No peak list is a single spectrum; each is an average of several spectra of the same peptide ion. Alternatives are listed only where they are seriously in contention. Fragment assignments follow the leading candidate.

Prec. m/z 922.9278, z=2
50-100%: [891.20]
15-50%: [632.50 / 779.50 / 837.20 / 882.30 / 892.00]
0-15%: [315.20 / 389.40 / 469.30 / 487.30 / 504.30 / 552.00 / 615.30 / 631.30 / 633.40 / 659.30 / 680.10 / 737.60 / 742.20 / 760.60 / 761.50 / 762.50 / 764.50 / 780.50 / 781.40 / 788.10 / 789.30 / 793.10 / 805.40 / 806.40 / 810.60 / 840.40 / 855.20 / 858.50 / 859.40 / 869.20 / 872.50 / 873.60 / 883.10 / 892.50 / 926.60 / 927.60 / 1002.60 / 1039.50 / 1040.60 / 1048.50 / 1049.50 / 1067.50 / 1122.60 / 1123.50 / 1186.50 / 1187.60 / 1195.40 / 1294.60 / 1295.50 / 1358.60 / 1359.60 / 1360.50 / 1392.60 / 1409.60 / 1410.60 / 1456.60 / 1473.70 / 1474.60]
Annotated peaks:
389.40,y3
504.30,y4
632.50,y6
779.50,y7
926.60,y8
1039.50,y9
1186.50,y10
1358.60,y12
680.10,y12 2+
1473.70,y13
737.60,y13 2+
837.20,y15 2+
872.50,y16 2+
487.30,b5
659.30,b7
615.30,y6-NH3
469.30,b5-H2O
789.30,b8-NH3
1048.50,b10-H2O
1195.40,b11-H2O
631.30,a7
633.40,y6 M+1
780.50,y7 M+1
927.60,y8 M+1
1040.60,y9 M+1
1187.60,y10 M+1
1359.60,y12 M+1
1474.60,y13 M+1
Possible sequences:
* TAAQDGDM[Oxidation]IFFGADNKK (0.99)
Modifications: oxidation on M8
Elemental formula: C79H121N21O28S
Calculated monoisotopic mass: 1843.8411 Da
Share of listed intensity explained: 44%
From protein: Aspartate--tRNA ligase (aspS, P21889)
Residues: 384-400
Taxon: Escherichia coli

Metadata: The specimen is from Escherichia coli. Precursor fragmentation: CID. Fragment m/z values are accurate only to about 0.5.